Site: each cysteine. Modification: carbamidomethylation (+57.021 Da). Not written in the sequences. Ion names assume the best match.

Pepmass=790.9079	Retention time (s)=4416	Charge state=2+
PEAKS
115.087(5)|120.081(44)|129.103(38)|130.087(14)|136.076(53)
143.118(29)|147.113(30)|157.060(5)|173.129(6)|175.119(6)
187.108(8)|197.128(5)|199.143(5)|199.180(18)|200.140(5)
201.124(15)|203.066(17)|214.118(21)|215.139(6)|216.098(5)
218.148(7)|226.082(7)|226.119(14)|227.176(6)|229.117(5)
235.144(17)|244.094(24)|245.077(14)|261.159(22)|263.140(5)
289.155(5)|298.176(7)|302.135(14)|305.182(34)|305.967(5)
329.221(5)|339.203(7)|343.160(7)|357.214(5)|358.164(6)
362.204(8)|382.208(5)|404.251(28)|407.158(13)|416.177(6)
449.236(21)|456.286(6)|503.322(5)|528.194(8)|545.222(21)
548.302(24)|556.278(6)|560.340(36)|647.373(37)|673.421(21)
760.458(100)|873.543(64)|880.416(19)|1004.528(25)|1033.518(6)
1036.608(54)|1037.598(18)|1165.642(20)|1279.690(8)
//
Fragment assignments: y1 at 147.113 | y2 at 218.148 | y3 at 305.182 | y4 at 404.251 | y5 at 503.322 | y6 at 560.340 | y7 at 673.421 | y8 at 760.458 | y9 at 873.543 | y10 at 1036.608 | y11 at 1165.642 | y12 at 1279.690 | b2 at 203.066 | b3 at 302.135 | b4 at 416.177 | b5 at 545.222 | y1-H2O at 129.103 | y1-NH3 at 130.087 | y2-H2O at 200.140 | y2-NH3 at 201.124 | b5-NH3 at 528.194 | int VS at 187.108 | int VV at 199.143 | int VN at 214.118 | int NE-CO at 216.098 | int NE-H2O at 226.082 | int NE at 244.094 | int VNE at 343.160 | int SLGV at 357.214 | int NEY at 407.158 | immonium Y at 136.076
What it could be:
1) SDVNEYISLGVVSAK | 99%
Modified residues: none; Share of listed intensity explained: 62%; Bond coverage: 13 of 14; Protein's organism: Clostridioides difficile; Residues whose order the peaks leave open: S1-D2

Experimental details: Sampled organism(s): Clostridioides difficile 630. Recorded for this sample: strain: 630; material: spores; extract: total spore proteins, urea 8 M. Enzyme used for proteolysis: trypsin. Instrument used: Q Exactive HF. Fragmentation used: HCD.